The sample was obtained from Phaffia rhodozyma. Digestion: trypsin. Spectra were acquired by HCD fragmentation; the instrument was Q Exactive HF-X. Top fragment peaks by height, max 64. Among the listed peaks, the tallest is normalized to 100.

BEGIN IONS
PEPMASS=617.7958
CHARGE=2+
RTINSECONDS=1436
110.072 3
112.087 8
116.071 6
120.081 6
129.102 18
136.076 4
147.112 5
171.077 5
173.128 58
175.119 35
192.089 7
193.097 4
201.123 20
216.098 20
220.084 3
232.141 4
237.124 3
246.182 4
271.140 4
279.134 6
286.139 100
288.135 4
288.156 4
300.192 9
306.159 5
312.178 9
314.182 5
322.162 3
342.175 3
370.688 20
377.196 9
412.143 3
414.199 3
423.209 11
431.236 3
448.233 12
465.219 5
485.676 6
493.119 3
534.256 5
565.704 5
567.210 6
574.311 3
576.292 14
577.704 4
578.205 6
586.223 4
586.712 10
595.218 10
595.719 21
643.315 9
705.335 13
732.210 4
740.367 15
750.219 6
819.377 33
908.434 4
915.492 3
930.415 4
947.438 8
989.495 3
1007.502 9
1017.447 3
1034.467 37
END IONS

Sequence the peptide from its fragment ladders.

Since the precursor at m/z 617.7958 has charge 2+, its neutral mass is 1233.577 Da.

y series (read from the C-terminus; start 19.018, water plus a proton):
y1 175.119: +156.101 = R
y2 306.159: +131.040 = M
y3 377.196: +71.037 = A
y4 448.233: +71.037 = A
y5 576.292: +128.059 = Q
y6 705.335: +129.043 = E
y7 819.377: +114.042 = N
y8 947.438: +128.061 = Q
y9 1034.467: +87.029 = S
From the final y ion to the whole peptide (MH+): 200.12 = a gap consistent with L/I + S, or T + V

The b ladder begins at 1.007 (a proton) and is read from the N-terminus:
b2 201.123: +200.116 = a gap consistent with L/I + S, or T + V
b3 288.156: +87.033 = S

Reading, N- to C-terminus: [200.116]SQNEQAAMR (unresolved stretches are given as masses).

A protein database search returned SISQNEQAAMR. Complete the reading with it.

Gap 200.116 -> SI (200.116)
Calculated mass 1233.577 Da; observed 1233.577 Da.

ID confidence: high
What each peak is: 175.12 [y1 +R] | 306.16 [y2 +M] | 377.20 [y3 +A] | 448.23 [y4 +A] | 576.29 [y5 +Q] | 705.34 [y6 +E] | 819.38 [y7 +N] | 947.44 [y8 +Q] | 1034.47 [y9 +S] | 201.12 [b2 +SI] | 288.16 [b3 +S] | 930.42 [y8-NH3] | 465.22 [y8-H2O 2+] | 1017.45 [y9-NH3] | 173.13 [a2] | 271.14 [internal-QAA] | 112.09 [imm R-NH3]